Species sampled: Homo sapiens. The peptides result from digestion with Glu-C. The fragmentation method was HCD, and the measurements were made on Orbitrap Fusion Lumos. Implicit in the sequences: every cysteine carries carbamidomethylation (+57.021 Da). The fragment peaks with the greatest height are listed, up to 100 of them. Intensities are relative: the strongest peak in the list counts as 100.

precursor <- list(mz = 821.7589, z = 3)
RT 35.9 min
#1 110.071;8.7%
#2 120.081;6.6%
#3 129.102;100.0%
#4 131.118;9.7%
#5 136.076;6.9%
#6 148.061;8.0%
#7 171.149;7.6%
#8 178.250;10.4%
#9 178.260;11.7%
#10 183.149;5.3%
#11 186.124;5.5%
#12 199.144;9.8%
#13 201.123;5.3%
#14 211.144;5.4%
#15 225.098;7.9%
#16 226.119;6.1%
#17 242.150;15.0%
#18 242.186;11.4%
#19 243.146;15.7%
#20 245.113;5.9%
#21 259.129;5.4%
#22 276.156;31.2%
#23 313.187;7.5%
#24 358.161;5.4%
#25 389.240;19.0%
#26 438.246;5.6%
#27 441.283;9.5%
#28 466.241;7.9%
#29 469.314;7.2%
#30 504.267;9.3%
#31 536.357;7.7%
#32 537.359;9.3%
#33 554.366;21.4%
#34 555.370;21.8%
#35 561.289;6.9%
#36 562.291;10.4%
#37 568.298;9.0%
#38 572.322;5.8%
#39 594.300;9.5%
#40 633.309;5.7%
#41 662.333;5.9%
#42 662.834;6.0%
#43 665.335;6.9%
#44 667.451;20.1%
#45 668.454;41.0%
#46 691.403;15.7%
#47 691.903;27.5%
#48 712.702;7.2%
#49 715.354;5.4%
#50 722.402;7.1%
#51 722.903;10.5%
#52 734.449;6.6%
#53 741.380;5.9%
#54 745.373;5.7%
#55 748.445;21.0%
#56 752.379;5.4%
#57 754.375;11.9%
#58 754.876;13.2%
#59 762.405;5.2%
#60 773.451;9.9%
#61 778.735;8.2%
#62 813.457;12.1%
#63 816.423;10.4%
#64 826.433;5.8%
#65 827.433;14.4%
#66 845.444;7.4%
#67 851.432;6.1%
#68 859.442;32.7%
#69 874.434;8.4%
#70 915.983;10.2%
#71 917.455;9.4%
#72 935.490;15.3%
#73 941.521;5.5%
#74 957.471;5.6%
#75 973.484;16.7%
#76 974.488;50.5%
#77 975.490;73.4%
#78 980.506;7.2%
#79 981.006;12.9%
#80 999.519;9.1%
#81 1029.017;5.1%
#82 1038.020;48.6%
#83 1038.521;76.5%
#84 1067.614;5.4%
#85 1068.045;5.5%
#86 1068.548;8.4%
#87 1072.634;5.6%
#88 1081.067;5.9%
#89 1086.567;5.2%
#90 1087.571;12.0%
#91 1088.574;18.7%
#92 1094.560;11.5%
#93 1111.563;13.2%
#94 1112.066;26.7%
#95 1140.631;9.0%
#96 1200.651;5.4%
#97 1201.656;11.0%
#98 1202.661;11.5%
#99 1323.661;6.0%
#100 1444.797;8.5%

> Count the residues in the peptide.
22 residues long.

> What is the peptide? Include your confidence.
{"LQSHQASAARWSPSPLIEDLKE": "99%"}

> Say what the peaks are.
m/z 110.071: imm H
m/z 148.061: y1
m/z 242.150: b2
m/z 259.129: y2-NH3
m/z 276.156: y2
m/z 358.161: int. IED
m/z 389.240: y3
m/z 438.246: a4
m/z 466.241: b4
m/z 504.267: y4
m/z 568.298: int. PLIED
m/z 594.300: b5
m/z 633.309: y5
m/z 662.333: b12^2
m/z 662.834: b12^2+i
m/z 665.335: b6
m/z 741.380: y20^3
m/z 745.373: b14-H2O^2
m/z 754.375: b14^2
m/z 754.876: b14^2+i
m/z 859.442: b16^2
m/z 915.983: b17^2
m/z 935.490: y17^2
m/z 980.506: b18^2
m/z 981.006: b18^2+i
m/z 999.519: y18^2
m/z 1029.017: b19-H2O^2
m/z 1038.020: b19^2
m/z 1038.521: b19^2+i
m/z 1068.045: y19^2
m/z 1068.548: y19^2+i
m/z 1094.560: b20^2
m/z 1111.563: y20^2
m/z 1112.066: y20^2+i
m/z 1323.661: b12